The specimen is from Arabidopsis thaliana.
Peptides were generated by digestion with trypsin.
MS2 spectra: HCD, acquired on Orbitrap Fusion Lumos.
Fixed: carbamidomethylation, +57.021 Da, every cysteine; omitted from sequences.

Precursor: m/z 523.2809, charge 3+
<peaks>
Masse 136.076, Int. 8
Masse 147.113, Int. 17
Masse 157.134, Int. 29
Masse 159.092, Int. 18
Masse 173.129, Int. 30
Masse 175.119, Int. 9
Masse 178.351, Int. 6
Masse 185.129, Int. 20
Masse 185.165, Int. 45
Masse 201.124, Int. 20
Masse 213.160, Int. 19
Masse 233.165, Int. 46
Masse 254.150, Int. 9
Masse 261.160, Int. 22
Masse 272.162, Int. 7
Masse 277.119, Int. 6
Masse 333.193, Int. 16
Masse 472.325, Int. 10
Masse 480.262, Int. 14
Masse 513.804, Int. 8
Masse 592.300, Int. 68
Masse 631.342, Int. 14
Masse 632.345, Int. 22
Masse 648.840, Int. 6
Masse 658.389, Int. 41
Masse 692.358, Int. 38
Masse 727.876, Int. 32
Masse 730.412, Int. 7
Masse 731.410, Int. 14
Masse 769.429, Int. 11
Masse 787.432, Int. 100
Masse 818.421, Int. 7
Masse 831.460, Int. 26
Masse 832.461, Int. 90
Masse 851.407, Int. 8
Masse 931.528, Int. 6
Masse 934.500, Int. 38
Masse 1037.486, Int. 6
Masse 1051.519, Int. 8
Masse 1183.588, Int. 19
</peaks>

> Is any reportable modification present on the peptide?
Negative.

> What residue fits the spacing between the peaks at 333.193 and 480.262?
The separation is 147.069, consistent with phenylalanine (F) at residue mass 147.068.

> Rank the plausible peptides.
1) LASIPGRYETFWK (0.99)

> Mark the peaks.
147.113 = y1 +K, 333.193 = y2 +W, 480.262 = y3 +F, 1183.588 = y9, 592.300 = y9²⁺, 648.840 = y10²⁺ +I, 692.358 = y11²⁺ +S, 727.876 = y12²⁺ +A, 185.129 = b2 +LA, 272.162 = b3 +S, 254.150 = b3-H2O, 157.134 = a2, 136.076 = Imm-Y, 159.092 = Imm-W

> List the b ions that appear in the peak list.
b2 and b3.